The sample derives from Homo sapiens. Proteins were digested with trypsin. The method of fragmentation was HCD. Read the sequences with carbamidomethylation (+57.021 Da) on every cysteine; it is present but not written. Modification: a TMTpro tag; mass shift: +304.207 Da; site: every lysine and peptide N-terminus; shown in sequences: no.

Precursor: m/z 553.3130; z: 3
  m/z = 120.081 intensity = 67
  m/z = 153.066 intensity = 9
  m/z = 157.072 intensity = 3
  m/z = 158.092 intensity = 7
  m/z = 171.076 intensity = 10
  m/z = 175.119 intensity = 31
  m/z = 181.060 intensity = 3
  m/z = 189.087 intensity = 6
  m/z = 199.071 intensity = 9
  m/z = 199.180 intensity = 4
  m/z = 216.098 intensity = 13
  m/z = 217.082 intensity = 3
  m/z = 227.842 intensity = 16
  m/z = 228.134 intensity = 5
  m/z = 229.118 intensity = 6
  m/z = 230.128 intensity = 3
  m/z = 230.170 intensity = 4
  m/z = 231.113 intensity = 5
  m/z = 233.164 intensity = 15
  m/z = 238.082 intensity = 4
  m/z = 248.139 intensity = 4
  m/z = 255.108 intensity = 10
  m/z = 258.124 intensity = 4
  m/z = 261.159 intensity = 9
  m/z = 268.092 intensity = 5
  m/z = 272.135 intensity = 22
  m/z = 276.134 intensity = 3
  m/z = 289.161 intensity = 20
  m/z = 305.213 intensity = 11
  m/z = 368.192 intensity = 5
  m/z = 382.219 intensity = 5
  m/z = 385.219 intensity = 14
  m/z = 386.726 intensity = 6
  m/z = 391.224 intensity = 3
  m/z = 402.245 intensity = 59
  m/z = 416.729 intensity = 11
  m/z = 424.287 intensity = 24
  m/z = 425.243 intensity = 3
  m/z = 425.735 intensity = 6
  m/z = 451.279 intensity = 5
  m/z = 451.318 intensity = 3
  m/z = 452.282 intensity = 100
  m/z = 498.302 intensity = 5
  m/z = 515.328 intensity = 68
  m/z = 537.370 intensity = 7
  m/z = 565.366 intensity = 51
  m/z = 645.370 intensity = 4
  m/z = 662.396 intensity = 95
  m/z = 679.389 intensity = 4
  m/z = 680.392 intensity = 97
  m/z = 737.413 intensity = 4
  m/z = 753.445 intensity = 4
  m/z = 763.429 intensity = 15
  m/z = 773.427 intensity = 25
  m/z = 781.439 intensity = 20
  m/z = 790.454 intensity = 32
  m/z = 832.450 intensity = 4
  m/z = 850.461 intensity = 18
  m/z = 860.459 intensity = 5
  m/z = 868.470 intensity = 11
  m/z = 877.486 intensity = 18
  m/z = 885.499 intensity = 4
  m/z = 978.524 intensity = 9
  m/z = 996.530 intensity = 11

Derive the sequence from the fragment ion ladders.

The precursor at m/z 553.3130 with charge 3+ has a neutral mass of 1656.917 Da.

y fragments, read from the C-terminus, starting with one water and one proton (19.018):
y1 175.119: +156.101 = R
y2 289.161: +114.042 = N
y3 402.245: +113.084 = L/I
y4 515.328: +113.083 = L/I
y5 662.396: +147.068 = F
y6 790.454: +128.058 = Q
y7 877.486: +87.032 = S
The whole peptide (MH+) lies 780.44 above the last y ion, matching an open gap

From a start of one proton (1.007), the b ions read from the N-terminal end:
b1 452.282: +451.275 = F with the terminal +304.21
b2 565.366: +113.084 = L/I
b3 680.392: +115.026 = D
b4 781.439: +101.047 = T
b5 868.470: +87.031 = S
b6 996.530: +128.060 = Q

The spectrum matches FIDTSQFILNR, whose calculated mass is 1656.916 Da. These steps cannot tell L from I.

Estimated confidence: 99%
Assigned peaks: 175.119 y1 | 289.161 y2 | 402.245 y3 | 515.328 y4 | 662.396 y5 | 790.454 y6 | 877.486 y7 | 452.282 b1 | 565.366 b2 | 680.392 b3 | 781.439 b4 | 868.470 b5 | 996.530 b6 | 158.092 y1-NH3 | 272.135 y2-NH3 | 385.219 y3-NH3 | 498.302 y4-NH3 | 645.370 y5-NH3 | 773.427 y6-NH3 | 860.459 y7-NH3 | 763.429 b4-H2O | 850.461 b5-H2O | 424.287 a1 | 537.370 a2 | 753.445 a4 | 171.076 internal TS-H2O | 189.087 internal TS | 199.071 internal DT-H2O | 216.098 internal SQ | 217.082 internal DT | 228.134 internal LN | 229.118 internal ID | 233.164 internal FI-CO | 248.139 internal QF-CO | 261.159 internal FI | 276.134 internal QF | 120.081 F immonium | 305.213 cleaved tag